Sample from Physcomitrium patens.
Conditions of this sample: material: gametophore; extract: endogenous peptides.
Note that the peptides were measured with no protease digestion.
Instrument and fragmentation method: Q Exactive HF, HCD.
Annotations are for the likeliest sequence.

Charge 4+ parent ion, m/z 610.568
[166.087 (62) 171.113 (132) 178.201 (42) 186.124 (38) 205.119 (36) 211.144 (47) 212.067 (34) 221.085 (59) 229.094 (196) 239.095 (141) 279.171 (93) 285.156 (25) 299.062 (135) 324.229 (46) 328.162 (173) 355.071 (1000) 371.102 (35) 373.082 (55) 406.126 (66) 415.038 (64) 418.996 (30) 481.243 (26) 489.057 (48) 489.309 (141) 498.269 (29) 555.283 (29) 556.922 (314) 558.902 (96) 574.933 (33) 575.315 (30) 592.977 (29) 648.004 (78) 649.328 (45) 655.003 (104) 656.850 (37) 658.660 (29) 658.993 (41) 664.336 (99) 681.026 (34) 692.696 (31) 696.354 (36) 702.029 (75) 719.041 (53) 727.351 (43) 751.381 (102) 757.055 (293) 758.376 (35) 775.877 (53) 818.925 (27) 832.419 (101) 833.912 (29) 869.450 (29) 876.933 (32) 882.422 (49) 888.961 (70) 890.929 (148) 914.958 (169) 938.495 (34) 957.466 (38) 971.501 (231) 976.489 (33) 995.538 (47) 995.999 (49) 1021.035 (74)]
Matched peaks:
y1 +F	166.087
y2 +L	279.171
y4 +PL	489.309
y7 +DQH	869.450
y11 2+	656.850
y16 2+	914.958
y17 2+ +L	971.501
y17 3+	648.004
y18 2+ +V	1021.035
y18 3+	681.026
y19 3+ +N	719.041
y20 3+ +N	757.055
b2 +GI	171.113
b3 +N	285.156
b5 +NV	498.269
b5-NH3	481.243
b11-H2O 2+	555.283
int. PLL	324.229
int. NNV	328.162
Top hit: GINNVLGSKEDVSEKDQHPLLF, strong
Chemical formula: C107H171N29O36; Monoisotopic mass: 2438.2442 Da; Matched intensity: 31%; Backbone bonds with an ion: 10 of 21; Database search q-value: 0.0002; From protein: Lipoxygenase (LOC112292633, A9U1H4); Species: Physcomitrium patens; Observed mass: 2438.243 Da; Order not fixed by the main ion series: G1-I2, G7-D11, V12-K15, D16-H18, P19-L20